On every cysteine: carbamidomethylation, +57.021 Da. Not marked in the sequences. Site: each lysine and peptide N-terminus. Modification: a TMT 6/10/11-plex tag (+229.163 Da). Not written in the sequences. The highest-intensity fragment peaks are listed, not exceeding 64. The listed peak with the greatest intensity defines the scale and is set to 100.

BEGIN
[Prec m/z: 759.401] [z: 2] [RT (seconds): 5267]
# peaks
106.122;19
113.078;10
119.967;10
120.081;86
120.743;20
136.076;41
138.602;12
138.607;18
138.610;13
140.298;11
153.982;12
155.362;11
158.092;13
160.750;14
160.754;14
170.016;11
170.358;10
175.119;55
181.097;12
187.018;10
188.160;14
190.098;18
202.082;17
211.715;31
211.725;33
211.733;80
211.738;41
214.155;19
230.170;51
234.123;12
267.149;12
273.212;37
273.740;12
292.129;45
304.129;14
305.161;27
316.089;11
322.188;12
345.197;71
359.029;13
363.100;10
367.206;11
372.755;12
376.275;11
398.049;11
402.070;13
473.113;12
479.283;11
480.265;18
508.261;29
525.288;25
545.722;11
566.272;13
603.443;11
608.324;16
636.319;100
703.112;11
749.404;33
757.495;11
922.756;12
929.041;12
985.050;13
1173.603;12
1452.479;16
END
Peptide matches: {"DYQLVSNFFR": "99%"}
Modifications: only the fixed ones
Calculated monoisotopic mass: 1516.7877 Da
Cleavages seen: 6 of 9
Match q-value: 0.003
Measured neutral mass: 1516.787 Da
Marked peaks: b3 = 636.319 | imm(F) = 120.081 | b1 = 345.197 | y1 = 175.119 | intact tag = 230.170 | imm(Y) = 136.076 | b4 = 749.404 | b2 = 508.261 | y2-NH3 = 305.161 | a2 = 480.265 | a3 = 608.324 | y4-NH3 = 566.272 | y1-NH3 = 158.092 | y9 = 1173.603 | y2 = 322.188

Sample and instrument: In terms of species, the sample is from Drosophila melanogaster. Experimental condition: material: whole embryos; time: 3-5 h after egg laying (post-MZT); extract: iPOND streptavidin pull-down of EdU-labelled nascent chromatin; multiplexed conditions: EdU pulse and thymidine chase replicates. Cleaved with trypsin. Fragmentation used: HCD.